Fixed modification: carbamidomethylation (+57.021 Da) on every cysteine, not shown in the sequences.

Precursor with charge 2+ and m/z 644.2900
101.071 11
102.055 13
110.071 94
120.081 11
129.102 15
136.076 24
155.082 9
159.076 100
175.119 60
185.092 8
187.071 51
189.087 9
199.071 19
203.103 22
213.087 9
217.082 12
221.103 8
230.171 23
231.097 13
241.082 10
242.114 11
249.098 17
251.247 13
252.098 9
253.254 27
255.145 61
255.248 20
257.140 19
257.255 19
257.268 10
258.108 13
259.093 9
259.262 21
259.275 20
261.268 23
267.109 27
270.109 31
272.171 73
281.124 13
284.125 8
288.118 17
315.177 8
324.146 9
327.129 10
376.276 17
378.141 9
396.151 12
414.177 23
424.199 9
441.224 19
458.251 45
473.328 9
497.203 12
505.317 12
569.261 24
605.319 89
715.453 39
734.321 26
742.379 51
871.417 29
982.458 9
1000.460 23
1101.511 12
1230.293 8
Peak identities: 102.055 is E immonium, 110.071 is H immonium, 120.081 is F immonium, 159.076 is a2+, 175.119 is y1+, 187.071 is b2+, 203.103 is int(TE-CO), 213.087 is int(TE-H2O), 231.097 is int(TE), 241.082 is int(EE-H2O), 249.098 is int(EH-H2O), 255.145 is y2-NH3+, 259.093 is int(EE), 267.109 is int(EH), 270.109 is b3-H2O+, 272.171 is y2+, 288.118 is b3+, 378.141 is int(EEH-H2O), 396.151 is int(EEH), 414.177 is int(EHF), 441.224 is y3-NH3+, 458.251 is y3+, 605.319 is y4+, 742.379 is y5+, 871.417 is y6+, 982.458 is y7-H2O+, 1000.460 is y7+, 1101.511 is y8+
Sequences that fit:
1. DATEEHFWPR | firm
Mods: none
Precursor mass error: -2.0 ppm
Explained intensity: 63%
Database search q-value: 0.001
Source protein: Cytosolic prostaglandin-E synthase (MGAL_10B034793, A0A8B6CE94)
Protein's organism: Mytilus galloprovincialis

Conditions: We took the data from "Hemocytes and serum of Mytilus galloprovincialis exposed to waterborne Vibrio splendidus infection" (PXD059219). The sample was taken from Mytilus galloprovincialis. Sample details: run type: fraction series; material: hemocytes; tmt mix: 5 control and 5 Vibrio splendidus infected pools; fraction: high pH fraction 1. Protein cleavage by trypsin. MS instrument: LTQ Orbitrap Elite.